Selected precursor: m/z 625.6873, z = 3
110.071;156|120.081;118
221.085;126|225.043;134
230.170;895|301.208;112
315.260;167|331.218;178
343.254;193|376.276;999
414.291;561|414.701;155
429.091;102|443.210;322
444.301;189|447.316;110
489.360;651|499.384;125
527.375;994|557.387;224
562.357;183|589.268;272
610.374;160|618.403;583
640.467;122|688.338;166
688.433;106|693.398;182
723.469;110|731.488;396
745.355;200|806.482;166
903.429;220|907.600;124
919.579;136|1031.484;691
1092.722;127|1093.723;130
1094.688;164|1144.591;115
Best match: (tmt)-EDDVGTGAGLLEIK(tmt)
Posterior probability: 0.99
Modified residues: a TMT 6/10/11-plex tag on the N-terminus and a TMT 6/10/11-plex tag on K14
Chemical formula: C76[13C]8H141N17[15N]2O28
Monoisotopic mass: 1874.0403 Da
Matched intensity: 48%
Bonds covered: 9 of 13
From protein: T-complex protein 1 subunit gamma (Cct3, Q6P502)
Order taken from the database: E1-D3, T6-G7, A8-G9
Labelled peaks:
* 376.276 = y1
* 489.360 = y2
* 618.403 = y3
* 731.488 = y4
* 589.268 = b3
* 688.338 = b4
* 745.355 = b5
* 903.429 = b7
* 1031.484 = b9
* 331.218 = a1
* 230.170 = tag ion

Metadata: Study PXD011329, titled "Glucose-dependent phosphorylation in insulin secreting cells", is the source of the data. Species sampled: Rattus norvegicus. Experimental condition: strain: INS-1E; material: cell lysate; medium: Krebs-Ringer bicarbonate HEPES buffer; multiplexed conditions: high glucose 16.7 mM and low glucose 2.5 mM at 5, 30 and 60 min. The enzyme used for digestion was trypsin. Which instrument? LTQ Orbitrap Elite.